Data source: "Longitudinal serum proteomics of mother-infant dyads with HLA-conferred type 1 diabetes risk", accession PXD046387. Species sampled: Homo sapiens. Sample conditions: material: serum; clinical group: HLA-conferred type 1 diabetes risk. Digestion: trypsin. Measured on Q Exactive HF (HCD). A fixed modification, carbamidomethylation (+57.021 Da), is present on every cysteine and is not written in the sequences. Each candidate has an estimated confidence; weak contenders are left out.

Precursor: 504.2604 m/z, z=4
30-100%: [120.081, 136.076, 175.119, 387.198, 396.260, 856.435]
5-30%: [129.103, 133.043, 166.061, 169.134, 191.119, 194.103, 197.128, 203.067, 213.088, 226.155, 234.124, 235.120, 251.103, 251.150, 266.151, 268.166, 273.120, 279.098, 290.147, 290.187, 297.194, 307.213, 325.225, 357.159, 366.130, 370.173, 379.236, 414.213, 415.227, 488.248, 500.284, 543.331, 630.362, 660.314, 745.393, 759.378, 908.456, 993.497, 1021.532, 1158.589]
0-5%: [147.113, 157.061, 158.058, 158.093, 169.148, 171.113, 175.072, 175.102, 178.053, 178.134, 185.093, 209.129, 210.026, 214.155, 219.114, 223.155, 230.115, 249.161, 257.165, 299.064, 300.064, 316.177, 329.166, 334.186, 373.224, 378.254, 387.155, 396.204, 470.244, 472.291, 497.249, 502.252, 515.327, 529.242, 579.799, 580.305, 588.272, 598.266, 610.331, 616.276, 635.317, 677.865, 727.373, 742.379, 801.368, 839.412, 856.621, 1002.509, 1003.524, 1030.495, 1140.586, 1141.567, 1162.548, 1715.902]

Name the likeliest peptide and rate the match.
KPVAFSDYIHPVCLPDR - 99%

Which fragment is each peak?
y7 856.44; y3 387.20; imm. F 120.08; y1 175.12; b4 396.26; imm. Y 136.08; b5 543.33; int. PV-CO 169.13; int. PV 197.13; b3-H2O 307.21; int. PVA 268.17; int. IH 251.15; b3 325.23; y5 660.31; y2 290.15; b7 745.39; int. PVC 357.16; y8 993.50; imm. C(cam) 133.04; y3-NH3 370.17; b2 226.16; b9 1021.53; int. YIH 414.21; y4 500.28; int. HP 235.12; int. DY-CO 251.10; y3²⁺ 194.10; y6 759.38; b10 1158.59; b8 908.46; int. SDY 366.13; y8-H2O²⁺ 488.25; int. DY 279.10; b4-NH3 379.24; int. SD 203.07; int. AF-CO 191.12; b6 630.36; int. PD 213.09; y2-NH3 273.12; b2-NH3 209.13; int. PVCL 470.24; y1-NH3 158.09; int. IH-CO 223.16; b9-H2O 1003.52; int. AF 219.11; int. SD-CO 175.07; b10-H2O 1140.59; b10²⁺ isotope 580.31; b7-H2O 727.37; y8²⁺ 497.25; y13-NH3²⁺ 801.37; b10²⁺ 579.80; int. HPV 334.19; int. DYIH 529.24; y7-NH3 839.41; int. PD-CO 185.09; b12²⁺ 677.87; int. VA 171.11; b4-H2O 378.25; y10²⁺ 635.32; b10-NH3 1141.57